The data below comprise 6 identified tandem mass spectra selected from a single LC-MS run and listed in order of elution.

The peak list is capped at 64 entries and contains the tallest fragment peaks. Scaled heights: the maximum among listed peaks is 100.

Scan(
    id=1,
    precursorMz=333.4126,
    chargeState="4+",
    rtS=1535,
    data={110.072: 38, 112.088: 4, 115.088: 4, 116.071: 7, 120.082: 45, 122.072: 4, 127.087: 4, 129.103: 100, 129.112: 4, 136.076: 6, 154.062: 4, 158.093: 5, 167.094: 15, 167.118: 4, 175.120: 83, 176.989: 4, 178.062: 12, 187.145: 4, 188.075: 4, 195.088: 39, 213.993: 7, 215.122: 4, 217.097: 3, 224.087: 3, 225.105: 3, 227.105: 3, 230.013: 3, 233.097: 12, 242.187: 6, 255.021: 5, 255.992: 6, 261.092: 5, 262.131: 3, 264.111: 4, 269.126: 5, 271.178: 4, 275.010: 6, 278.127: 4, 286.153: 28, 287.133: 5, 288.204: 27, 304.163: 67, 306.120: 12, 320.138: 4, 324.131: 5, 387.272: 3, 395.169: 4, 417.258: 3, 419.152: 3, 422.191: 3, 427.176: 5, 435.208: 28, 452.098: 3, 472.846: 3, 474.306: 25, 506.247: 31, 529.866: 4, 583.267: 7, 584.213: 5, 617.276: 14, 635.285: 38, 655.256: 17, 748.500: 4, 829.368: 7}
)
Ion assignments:
y1: 175.120
y2: 304.163
y3: 435.208
y4: 506.247
y5: 635.285
y7: 829.368
y8^3+: 320.138
b2: 242.187
y1-NH3: 158.093
y2-H2O: 286.153
y2-NH3: 287.133
y5-H2O: 617.276
int. GH-CO: 167.094
int. GH: 195.088
int. ME-CO: 233.097
int. ME: 261.092
int. EGH-H2O: 306.120
int. EGH: 324.131
int. GHEA: 395.169
immonium H: 110.072
immonium R-NH3: 112.088
Ranking:
1. LKMEGHEAMER (confidence 99%)
Formula: C54H91N17O18S2
Monoisotopic mass: 1329.6169 Da
Precursor mass error: +3.3 ppm
Cleavages seen: 8 of 10
Measured neutral mass: 1329.621 Da

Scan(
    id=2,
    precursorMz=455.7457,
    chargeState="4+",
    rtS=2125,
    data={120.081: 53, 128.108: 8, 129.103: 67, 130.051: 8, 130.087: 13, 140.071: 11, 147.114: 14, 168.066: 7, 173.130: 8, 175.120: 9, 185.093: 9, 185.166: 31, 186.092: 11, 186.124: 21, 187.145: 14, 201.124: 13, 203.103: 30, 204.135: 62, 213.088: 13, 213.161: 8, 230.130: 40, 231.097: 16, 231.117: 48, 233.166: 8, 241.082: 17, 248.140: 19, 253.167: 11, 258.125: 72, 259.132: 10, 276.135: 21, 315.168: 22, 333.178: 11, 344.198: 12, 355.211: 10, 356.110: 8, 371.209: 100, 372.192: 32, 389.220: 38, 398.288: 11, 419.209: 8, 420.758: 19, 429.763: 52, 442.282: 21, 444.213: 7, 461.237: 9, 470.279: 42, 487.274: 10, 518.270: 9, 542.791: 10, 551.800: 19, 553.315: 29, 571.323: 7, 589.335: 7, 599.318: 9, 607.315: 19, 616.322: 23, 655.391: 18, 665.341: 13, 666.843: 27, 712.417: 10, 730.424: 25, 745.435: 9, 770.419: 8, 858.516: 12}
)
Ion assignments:
y1: 147.114
y2: 204.135
y3: 333.178
y4: 461.237
y6: 745.435
y7: 858.516
y7^2+: 429.763
y8^2+: 487.274
y9^2+: 551.800
y11^2+: 666.843
b2: 276.135
b3: 389.220
b5: 589.335
b10^2+: 616.322
y1-H2O: 129.103
y1-NH3: 130.087
y2-H2O: 186.124
y3-H2O: 315.168
y4-NH3: 444.213
y7-H2O^2+: 420.758
y9-H2O^2+: 542.791
b2-H2O: 258.125
b3-H2O: 371.209
b3-NH3: 372.192
b4-H2O: 470.279
b5-H2O: 571.323
b10-H2O^2+: 607.315
a2: 248.140
int. VT-CO: 173.130
int. LV-CO: 185.166
int. VT: 201.124
int. TE-CO: 203.103
int. TE-H2O: 213.088
int. LV: 213.161
int. TE: 231.097
int. IRK: 398.288
immonium F: 120.081
Ranking:
1. QFLVTEEDIRKQEGK (confidence 99%)
Formula: C79H130N22O27
Monoisotopic mass: 1818.9476 Da
Precursor mass error: +3.4 ppm
Cleavages seen: 13 of 14
Measured neutral mass: 1818.954 Da

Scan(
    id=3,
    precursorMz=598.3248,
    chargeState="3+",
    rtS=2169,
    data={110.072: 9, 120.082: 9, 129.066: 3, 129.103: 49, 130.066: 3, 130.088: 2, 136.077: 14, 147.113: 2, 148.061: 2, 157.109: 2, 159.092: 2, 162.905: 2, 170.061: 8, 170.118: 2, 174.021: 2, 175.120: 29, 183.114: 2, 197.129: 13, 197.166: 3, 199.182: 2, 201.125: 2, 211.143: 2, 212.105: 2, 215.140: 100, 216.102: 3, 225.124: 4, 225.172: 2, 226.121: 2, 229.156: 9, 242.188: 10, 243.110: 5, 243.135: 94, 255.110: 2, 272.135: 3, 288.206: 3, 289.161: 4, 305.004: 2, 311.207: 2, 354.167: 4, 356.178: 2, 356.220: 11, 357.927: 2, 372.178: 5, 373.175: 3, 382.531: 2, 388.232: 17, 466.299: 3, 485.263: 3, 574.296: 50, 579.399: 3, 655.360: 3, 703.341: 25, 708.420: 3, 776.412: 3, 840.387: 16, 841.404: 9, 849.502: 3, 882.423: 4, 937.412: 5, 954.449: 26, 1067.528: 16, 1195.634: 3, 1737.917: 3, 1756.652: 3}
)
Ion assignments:
y1: 175.120
y2: 289.161
y3: 388.232
y5: 574.296
y6: 703.341
y8: 954.449
y9: 1067.528
y10: 1195.634
b2: 243.135
b3: 356.220
b4: 485.263
y1-H2O: 157.109
y2-NH3: 272.135
y8-NH3: 937.412
b2-H2O: 225.124
a2: 215.140
int. IK: 242.188
int. EIE-H2O: 354.167
int. EIE: 372.178
immonium H: 110.072
Ranking:
1. IEIEIKINHEGEVNR (confidence 99%)
Formula: C77H129N23O26
Monoisotopic mass: 1791.9479 Da
Precursor mass error: +2.6 ppm
Cleavages seen: 11 of 14
Measured neutral mass: 1791.953 Da

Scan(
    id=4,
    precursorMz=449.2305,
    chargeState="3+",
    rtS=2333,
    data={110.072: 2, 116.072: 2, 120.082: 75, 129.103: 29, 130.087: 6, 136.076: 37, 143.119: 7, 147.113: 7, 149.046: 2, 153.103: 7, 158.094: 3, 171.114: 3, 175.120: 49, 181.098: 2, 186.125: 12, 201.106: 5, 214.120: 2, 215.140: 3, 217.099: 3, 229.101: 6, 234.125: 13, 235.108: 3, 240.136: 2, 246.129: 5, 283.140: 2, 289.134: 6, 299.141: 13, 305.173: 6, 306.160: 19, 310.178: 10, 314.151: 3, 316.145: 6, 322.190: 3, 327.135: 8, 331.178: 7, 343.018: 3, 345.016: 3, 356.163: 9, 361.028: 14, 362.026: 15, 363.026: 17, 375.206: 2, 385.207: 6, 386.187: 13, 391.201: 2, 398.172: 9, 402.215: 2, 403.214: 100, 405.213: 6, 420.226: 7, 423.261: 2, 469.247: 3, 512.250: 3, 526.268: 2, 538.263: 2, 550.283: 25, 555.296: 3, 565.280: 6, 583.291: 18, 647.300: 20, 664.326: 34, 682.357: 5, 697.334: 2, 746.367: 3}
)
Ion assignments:
y1: 175.120
y2: 306.160
y3: 403.214
y4: 550.283
y5: 664.326
b2: 186.125
b4: 512.250
b5: 583.291
b6: 682.357
y1-NH3: 158.094
y2-NH3: 289.134
y3-NH3: 386.187
y5-NH3: 647.300
y6-NH3: 746.367
b3-H2O: 331.178
b5-H2O: 565.280
b5-H2O^2+: 283.140
a5: 555.296
int. AV-CO: 143.119
int. AV: 171.114
int. PM-CO: 201.106
int. VN: 214.120
int. PM: 229.101
int. YA: 235.108
int. YY-CO: 299.141
int. YY: 327.135
int. YYA: 398.172
int. KYYA: 526.268
immonium F: 120.082
immonium Y: 136.076
Ranking:
1. GKYYAVNFPMR (confidence 99%)
Formula: C63H92N16O15S
Monoisotopic mass: 1344.6649 Da
Precursor mass error: +3.6 ppm
Cleavages seen: 8 of 10
Measured neutral mass: 1344.670 Da

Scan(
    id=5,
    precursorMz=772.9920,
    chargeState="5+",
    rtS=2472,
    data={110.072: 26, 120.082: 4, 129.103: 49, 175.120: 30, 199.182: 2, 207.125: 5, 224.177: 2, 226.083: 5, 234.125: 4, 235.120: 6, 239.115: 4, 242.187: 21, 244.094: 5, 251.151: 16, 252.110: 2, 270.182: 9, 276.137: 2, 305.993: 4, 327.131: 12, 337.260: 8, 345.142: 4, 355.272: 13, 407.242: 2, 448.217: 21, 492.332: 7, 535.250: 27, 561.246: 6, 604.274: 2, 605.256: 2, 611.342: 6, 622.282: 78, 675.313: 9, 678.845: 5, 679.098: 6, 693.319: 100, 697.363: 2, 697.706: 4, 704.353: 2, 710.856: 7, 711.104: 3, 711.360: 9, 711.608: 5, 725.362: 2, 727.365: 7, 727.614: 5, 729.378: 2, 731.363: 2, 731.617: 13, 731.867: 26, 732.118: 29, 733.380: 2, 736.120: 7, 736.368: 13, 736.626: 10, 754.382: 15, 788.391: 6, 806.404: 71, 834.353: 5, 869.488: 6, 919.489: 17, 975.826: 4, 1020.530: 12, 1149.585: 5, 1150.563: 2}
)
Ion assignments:
y1: 175.120
y4: 448.217
y5: 535.250
y6: 622.282
y7: 693.319
y8: 806.404
y9: 919.489
y10: 1020.530
y11: 1149.585
b2: 242.187
b3: 355.272
b4: 492.332
b7: 869.488
b10^2+: 611.342
b12^2+: 733.380
b17^3+: 697.363
y6-H2O: 604.274
y6-NH3: 605.256
y7-H2O: 675.313
b2-H2O: 224.177
b3-H2O: 337.260
int. PH-CO: 207.125
int. NE-H2O: 226.083
int. PH: 235.120
int. HT: 239.115
int. NE: 244.094
int. LH: 251.151
int. HN: 252.110
int. FQ: 276.137
int. NET-H2O: 327.131
int. NET: 345.142
immonium H: 110.072
immonium F: 120.082
Ranking:
1. LKLHTFESHKDEIFQVHWSPHNETILASSGTDR at M+1 (confidence 90%)
Formula: C172H259N49O53
Monoisotopic mass: 3858.9078 Da
Cleavages seen: 16 of 32
Measured neutral mass: 3859.924 Da (M+1 peak)

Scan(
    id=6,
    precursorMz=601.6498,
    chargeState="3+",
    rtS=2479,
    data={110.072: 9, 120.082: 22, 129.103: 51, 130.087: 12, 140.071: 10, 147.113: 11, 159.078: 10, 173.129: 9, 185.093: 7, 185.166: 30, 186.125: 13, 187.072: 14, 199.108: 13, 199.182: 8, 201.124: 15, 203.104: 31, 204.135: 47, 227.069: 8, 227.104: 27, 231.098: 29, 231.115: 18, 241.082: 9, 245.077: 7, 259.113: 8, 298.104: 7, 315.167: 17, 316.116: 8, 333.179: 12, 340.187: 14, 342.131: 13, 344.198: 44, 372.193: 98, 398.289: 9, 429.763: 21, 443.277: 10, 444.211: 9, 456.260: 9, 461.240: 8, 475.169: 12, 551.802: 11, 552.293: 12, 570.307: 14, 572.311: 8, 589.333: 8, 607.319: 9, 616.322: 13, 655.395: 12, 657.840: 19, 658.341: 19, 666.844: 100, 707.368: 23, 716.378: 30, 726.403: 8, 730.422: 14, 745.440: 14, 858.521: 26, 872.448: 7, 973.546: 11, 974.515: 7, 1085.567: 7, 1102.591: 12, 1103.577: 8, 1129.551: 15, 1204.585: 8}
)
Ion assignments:
y1: 147.113
y2: 204.135
y3: 333.179
y4: 461.240
y5: 589.333
y6: 745.440
y7: 858.521
y7^2+: 429.763
y8: 973.546
y9: 1102.591
y9^2+: 551.802
y10^2+: 616.322
y11^2+: 666.844
y12^2+: 716.378
b3: 372.193
b5: 572.311
y1-H2O: 129.103
y1-NH3: 130.087
y2-H2O: 186.125
y3-H2O: 315.167
y4-NH3: 444.211
y9-NH3: 1085.567
y10-H2O^2+: 607.319
y11-H2O^2+: 657.840
y12-H2O^2+: 707.368
a2: 231.115
a3: 344.198
int. EG-CO: 159.078
int. VT-CO: 173.129
int. EG: 187.072
int. VT: 201.124
int. TE-CO: 203.104
int. ED-H2O: 227.069
int. TE: 231.098
int. ED: 245.077
int. IRK: 398.289
int. TEED: 475.169
immonium F: 120.082
y11-H2O^2+ iso1: 658.341
Ranking:
1. [Gln->pyro-Glu]-QFLVTEEDIRKQEGK (confidence 99%)
Formula: C79H127N21O27
Monoisotopic mass: 1801.9210 Da
Precursor mass error: +3.6 ppm
Cleavages seen: 12 of 14
Measured neutral mass: 1801.928 Da

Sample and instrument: The sample under study is from Homo sapiens. Digestion was done with trypsin. MS2 fragmentation method: HCD.